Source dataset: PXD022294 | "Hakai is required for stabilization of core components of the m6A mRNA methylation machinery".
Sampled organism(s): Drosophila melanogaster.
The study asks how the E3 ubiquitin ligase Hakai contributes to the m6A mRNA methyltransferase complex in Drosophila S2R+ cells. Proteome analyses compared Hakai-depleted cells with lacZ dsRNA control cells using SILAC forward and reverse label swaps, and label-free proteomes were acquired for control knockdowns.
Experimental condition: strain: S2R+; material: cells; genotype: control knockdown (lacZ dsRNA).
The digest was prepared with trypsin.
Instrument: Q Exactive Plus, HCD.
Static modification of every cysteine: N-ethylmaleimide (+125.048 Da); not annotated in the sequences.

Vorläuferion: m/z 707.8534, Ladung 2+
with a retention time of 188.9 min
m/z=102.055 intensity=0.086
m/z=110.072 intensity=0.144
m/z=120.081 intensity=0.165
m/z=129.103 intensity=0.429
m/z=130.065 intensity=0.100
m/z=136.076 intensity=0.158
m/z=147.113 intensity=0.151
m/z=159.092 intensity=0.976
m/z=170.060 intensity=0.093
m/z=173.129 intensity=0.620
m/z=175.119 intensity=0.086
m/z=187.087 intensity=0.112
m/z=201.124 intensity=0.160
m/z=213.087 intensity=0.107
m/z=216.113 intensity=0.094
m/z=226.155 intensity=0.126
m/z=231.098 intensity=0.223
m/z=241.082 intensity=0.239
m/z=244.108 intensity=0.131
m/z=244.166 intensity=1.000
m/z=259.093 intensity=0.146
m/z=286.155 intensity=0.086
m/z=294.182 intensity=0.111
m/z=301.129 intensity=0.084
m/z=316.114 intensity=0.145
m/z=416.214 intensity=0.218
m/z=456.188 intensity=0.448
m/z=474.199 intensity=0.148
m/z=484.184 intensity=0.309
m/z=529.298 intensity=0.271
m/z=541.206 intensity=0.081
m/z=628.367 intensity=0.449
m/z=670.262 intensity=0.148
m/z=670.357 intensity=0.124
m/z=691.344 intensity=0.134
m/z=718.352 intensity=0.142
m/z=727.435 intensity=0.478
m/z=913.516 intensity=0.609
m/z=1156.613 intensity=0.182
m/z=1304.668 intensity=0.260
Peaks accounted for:
147.113 y1 +K
244.166 y2 +P
416.214 y4 +GD
529.298 y5 +I
628.367 y6 +V
727.435 y7 +V
913.516 y8 +W
1156.613 y10 +GW
259.093 b2 +EE
316.114 b3 +G
129.103 y1-H2O
226.155 y2-H2O
241.082 b2-H2O
484.184 b4-H2O
670.262 b5-H2O
102.055 a1
231.098 a2
213.087 internal-DP
216.113 internal-GW-CO
244.108 internal-GW
286.155 internal-WV
159.092 imm W
Interpretation: EEGWWVVIGDPK
Certainty: 0.99
Formula: C67H95N15O19 | Calculated mass: 1413.6929 Da | Matched intensity: 68% | Bonds covered: 9 of 11 | Source protein: U5 small nuclear ribonucleoprotein 200 kDa helicase (Brr2, Q9VUV9) | Neutral mass: 1413.692 Da | Order not shown by the fragments: G9-D10